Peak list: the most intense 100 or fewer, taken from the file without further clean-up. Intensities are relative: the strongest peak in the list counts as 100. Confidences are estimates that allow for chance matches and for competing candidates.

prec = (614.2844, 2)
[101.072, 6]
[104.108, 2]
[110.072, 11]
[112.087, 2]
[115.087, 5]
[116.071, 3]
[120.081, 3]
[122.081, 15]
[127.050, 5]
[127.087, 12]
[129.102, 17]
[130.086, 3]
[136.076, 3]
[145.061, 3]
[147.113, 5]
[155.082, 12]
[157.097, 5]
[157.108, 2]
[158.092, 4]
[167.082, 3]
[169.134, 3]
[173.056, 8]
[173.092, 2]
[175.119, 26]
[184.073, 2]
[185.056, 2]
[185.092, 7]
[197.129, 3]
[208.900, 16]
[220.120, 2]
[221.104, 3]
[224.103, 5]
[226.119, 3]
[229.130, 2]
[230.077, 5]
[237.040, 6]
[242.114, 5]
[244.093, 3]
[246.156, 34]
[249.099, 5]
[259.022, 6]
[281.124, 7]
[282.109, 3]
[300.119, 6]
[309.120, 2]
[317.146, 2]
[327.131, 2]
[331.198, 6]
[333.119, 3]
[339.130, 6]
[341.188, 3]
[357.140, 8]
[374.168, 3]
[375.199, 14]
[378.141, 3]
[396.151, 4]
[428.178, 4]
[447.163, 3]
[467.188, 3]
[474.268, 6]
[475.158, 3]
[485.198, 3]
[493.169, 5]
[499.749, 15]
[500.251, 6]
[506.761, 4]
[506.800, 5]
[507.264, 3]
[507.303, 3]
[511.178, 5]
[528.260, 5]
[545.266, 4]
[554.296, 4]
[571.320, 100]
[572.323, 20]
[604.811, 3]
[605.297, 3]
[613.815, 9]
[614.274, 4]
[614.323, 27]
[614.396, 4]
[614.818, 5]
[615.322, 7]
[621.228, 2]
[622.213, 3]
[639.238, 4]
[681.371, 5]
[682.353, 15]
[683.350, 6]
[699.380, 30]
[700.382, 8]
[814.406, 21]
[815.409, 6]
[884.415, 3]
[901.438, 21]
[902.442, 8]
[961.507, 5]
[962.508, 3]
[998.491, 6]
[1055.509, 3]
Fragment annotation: 175.12 is y1; 246.16 is y2; 375.20 is y3; 474.27 is y4; 571.32 is y5; 699.38 is y6; 814.41 is y7; 901.44 is y8; 998.49 is y9; 499.75 is y9^2+; 1055.51 is y10; 528.26 is y10^2+; 173.06 is b2; 230.08 is b3; 327.13 is b4; 157.11 is y1-H2O; 158.09 is y1-NH3; 229.13 is y2-NH3; 554.30 is y5-NH3; 681.37 is y6-H2O; 682.35 is y6-NH3; 341.19 is y6-H2O^2+; 884.42 is y8-NH3; 309.12 is b4-H2O; 396.15 is b5-H2O; 511.18 is b6-H2O; 639.24 is b7-H2O; 145.06 is a2; 127.09 is internal GP-CO; 155.08 is internal GP; 157.10 is internal PS-CO; 167.08 is internal PS-H2O; 169.13 is internal PV-CO; 185.09 is internal PS; 197.13 is internal PV; 224.10 is internal GPS-H2O; 226.12 is internal QP; 242.11 is internal GPS; 244.09 is internal DQ; 282.11 is internal PSD-H2O; 300.12 is internal PSD; 357.14 is internal DGPS; 428.18 is internal PSDQ; 101.07 is Q immonium; 112.09 is R-NH3 immonium; 500.25 is y9^2+ 13C; 572.32 is y5 13C; 683.35 is y6-NH3 13C; 700.38 is y6 13C; 815.41 is y7 13C; 902.44 is y8 13C
Proposed sequence: GDGPSDQPVEAR - 99%
Mods: none
Chemical formula: C49H78N16O21
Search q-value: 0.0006
Order not shown by the fragments: G1-D2

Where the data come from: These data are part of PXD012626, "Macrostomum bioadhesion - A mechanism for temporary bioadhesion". The biological material was derived from Macrostomum lignano. Sample conditions: strain: DV1. Protein cleavage by trypsin. The peptide ions were fragmented by HCD; the mass spectrometer was Q Exactive.